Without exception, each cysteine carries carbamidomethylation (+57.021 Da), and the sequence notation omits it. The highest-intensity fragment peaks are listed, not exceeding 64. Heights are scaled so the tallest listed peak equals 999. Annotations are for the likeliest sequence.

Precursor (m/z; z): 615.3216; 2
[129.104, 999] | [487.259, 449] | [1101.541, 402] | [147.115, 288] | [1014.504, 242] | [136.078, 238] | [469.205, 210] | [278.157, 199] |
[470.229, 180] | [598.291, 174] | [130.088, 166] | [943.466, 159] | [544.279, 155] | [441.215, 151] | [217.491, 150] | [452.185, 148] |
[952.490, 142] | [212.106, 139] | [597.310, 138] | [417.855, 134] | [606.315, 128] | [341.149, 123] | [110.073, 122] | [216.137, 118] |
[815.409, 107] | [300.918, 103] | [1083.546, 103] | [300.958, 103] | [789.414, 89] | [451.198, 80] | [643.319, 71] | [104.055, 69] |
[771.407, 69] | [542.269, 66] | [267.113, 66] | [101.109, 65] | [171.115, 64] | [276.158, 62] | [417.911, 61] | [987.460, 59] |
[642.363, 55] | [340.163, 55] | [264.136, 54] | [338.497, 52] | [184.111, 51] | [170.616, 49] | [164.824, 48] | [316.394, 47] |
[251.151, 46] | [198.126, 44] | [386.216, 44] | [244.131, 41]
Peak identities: 147.115 = y1 | 278.157 = y2 | 441.215 = y3 | 542.269 = y4 | 643.319 = y5 | 815.409 = y7 | 943.466 = y9 | 1014.504 = y10 | 1101.541 = y11 | 216.137 = b2 | 789.414 = b9 | 952.490 = b10 | 129.104 = y1-H2O | 130.088 = y1-NH3 | 198.126 = b2-H2O | 771.407 = b9-H2O | 101.109 = a1 | 606.315 = precursor-H2O(2+) | 244.131 = internal AAT | 104.055 = immonium M | 136.078 = immonium Y
First choice: KSAGAATTTYMK (99%)
Precursor mass error: +13.4 ppm
Intensity explained: 54%
Organism: Carnobacterium maltaromaticum
Neutral mass: 1228.629 Da

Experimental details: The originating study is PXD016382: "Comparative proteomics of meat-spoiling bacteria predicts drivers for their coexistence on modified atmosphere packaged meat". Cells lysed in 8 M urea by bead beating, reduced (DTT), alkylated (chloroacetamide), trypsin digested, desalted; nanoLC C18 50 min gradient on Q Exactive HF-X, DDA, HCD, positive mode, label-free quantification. The protease used was trypsin. The measurements used Q Exactive HF-X as the mass spectrometer and HCD for fragmentation.